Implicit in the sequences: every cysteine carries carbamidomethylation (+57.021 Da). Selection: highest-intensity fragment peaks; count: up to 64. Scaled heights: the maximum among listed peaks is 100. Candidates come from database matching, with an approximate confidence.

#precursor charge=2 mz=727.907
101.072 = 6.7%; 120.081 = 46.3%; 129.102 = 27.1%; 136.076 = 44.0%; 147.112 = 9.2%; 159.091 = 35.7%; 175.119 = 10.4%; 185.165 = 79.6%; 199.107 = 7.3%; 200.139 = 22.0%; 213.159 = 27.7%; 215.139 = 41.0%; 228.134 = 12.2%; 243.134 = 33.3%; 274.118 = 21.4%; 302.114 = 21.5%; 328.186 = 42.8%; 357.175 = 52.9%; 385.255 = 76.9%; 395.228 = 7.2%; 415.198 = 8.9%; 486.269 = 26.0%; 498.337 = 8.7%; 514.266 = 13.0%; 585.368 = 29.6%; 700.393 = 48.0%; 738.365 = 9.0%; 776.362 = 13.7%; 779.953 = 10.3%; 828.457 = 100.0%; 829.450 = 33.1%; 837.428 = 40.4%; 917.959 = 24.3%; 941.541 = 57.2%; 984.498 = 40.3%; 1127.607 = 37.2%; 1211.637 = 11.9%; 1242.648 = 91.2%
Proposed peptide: IVDWLQDSIPLR
Posterior probability: 99%
Molecular formula: C67H107N17O19
Calculated monoisotopic mass: 1453.7929 Da
Cleavages seen: 9 of 11
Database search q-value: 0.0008
Residues the ladder does not order: I1-V2, P10-L11
Fragment annotation: imm Q 101.072, imm W 159.091, y1 175.119, a2 185.165, b2 213.159, DW-28 internal 274.118, DW internal 302.114, b3 328.186, LQD internal 357.175, y3 385.255, DWL internal 415.198, a4 486.269, y4 498.337, b4 514.266, y5 585.368, y6 700.393, y7 828.457, y8 941.541, y9 1127.607, y10 1242.648

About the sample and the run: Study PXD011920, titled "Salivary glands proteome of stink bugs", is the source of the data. Sample details: material: salivary glands (mature females); extract: soluble protein, trypsin digest. Proteolysis was carried out with trypsin. Source instrument: Q Exactive Plus.